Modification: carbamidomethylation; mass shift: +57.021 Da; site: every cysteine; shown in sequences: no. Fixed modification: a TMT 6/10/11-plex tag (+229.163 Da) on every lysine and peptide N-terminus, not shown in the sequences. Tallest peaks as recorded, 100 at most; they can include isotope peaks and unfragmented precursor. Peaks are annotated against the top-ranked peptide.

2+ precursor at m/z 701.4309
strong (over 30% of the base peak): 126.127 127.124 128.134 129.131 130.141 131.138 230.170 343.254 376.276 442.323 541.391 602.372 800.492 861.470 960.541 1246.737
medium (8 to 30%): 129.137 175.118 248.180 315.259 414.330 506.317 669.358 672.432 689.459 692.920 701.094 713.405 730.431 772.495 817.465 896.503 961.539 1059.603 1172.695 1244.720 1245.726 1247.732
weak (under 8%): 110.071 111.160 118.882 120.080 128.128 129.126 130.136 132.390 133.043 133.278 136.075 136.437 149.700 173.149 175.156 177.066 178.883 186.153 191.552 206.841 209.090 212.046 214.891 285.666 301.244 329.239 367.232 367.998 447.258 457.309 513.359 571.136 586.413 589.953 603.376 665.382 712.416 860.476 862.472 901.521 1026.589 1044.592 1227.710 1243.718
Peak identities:
* 376.276 = y1 +K
* 602.372 = y3 +PE
* 730.431 = y4 +Q
* 861.470 = y5 +M
* 960.541 = y6 +V
* 1059.603 = y7 +V
* 343.254 = b1 +L
* 442.323 = b2 +V
* 541.391 = b3 +V
* 672.432 = b4 +M
* 800.492 = b5 +Q
* 1026.589 = b7 +PE
* 712.416 = y4-H2O
* 713.405 = y4-NH3
* 315.259 = a1
* 414.330 = a2
* 772.495 = a5
* 692.920 = parent-NH3^2
* 230.170 = whole tag
* 126.127 = reporter
* 127.124 = reporter
* 128.128 = reporter
* 128.134 = reporter
* 129.126 = reporter
* 129.131 = reporter
* 129.137 = reporter
* 130.136 = reporter
* 130.141 = reporter
* 131.138 = reporter
* 603.376 = y3 isotope
* 862.472 = y5 isotope
* 961.539 = y6 isotope
Top candidate: LVVMQPEK
Posterior probability: 99%
Modifications: only the fixed ones
Calculated mass: 1400.8467 Da
Intensity explained: 74%
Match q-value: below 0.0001
From protein: Protein disulfide-isomerase (PDIA4, A0ABI8A4T8)
Position in protein: 505-512
Protein's organism: Felis catus
Observed mass: 1400.847 Da

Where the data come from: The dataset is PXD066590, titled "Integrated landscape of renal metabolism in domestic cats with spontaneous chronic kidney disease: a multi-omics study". Species sampled: Felis catus. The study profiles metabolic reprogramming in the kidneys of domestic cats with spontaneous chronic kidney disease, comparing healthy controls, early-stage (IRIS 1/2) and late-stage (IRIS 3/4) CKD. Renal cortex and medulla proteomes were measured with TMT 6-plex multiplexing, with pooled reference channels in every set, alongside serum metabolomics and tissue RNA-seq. Enzyme: trypsin. These spectra were measured on Orbitrap Fusion Lumos.